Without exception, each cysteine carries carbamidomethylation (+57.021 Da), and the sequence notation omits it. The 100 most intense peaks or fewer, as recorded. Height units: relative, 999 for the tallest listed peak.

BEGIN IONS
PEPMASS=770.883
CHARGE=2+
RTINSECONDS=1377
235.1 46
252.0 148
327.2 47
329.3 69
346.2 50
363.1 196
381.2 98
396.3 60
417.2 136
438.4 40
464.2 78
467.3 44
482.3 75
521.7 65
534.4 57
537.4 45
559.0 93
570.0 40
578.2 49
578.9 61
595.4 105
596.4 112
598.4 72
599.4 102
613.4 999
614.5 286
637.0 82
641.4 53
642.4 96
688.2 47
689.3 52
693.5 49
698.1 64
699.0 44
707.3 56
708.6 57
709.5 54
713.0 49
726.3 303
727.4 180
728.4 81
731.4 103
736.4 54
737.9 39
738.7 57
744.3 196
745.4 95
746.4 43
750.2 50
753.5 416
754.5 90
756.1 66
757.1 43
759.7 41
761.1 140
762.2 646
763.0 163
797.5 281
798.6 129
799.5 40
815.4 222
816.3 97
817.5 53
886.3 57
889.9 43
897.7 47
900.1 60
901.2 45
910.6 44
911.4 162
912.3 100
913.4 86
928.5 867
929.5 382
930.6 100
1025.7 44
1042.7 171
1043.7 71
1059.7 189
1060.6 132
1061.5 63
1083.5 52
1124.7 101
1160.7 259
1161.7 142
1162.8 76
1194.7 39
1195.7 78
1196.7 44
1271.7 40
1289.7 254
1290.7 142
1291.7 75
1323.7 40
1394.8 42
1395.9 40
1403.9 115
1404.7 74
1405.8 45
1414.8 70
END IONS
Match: HNETMMALPVAQAK, 99%
Mods: none | Elemental formula: C65H109N19O20S2 | Monoisotopic mass: 1539.7538 Da | Explained intensity: 62% | Protein: Uncharacterized protein (Tb04.2L9.550, Q581U4) | Position in protein: 102-115 | Order not shown by the fragments: L8-V10
What each peak is: 235.1 -> b2-17; 252.0 -> b2; 329.3 -> y3-17; 346.2 -> y3; 363.1 -> b3-18; 381.2 -> b3; 417.2 -> y4; 464.2 -> b4-18; 482.3 -> b4; 595.4 -> y6-18 or b5-18; 596.4 -> y6-17 or b5-17; 613.4 -> y6 or b5; 726.3 -> y7; 744.3 -> b6; 745.4 -> b6 13C; 762.2 -> prec-18^2+; 797.5 -> y8; 798.6 -> y8 13C; 815.4 -> b7; 816.3 -> b7 13C; 911.4 -> b8-17 or y9-17; 928.5 -> y9; 929.5 -> y9 13C; 1042.7 -> y10-17; 1043.7 -> y10-17 13C; 1059.7 -> y10; 1060.6 -> y10 13C; 1124.7 -> b10; 1160.7 -> y11; 1161.7 -> y11 13C; 1195.7 -> b11; 1196.7 -> b11 13C; 1271.7 -> y12-18; 1289.7 -> y12; 1290.7 -> y12 13C; 1323.7 -> b12; 1394.8 -> b13; 1395.9 -> b13 13C; 1403.9 -> y13; 1404.7 -> y13 13C

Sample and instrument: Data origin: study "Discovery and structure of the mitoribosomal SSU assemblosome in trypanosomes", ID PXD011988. The sample under study is from Trypanosoma brucei brucei TREU927. The sample: strain: TREU927; material: affinity-purified mitoribosomal small subunit assembly intermediate. Proteolytic enzyme: trypsin. Spectra from LTQ Orbitrap Elite. Fragment m/z values are accurate only to about 0.5.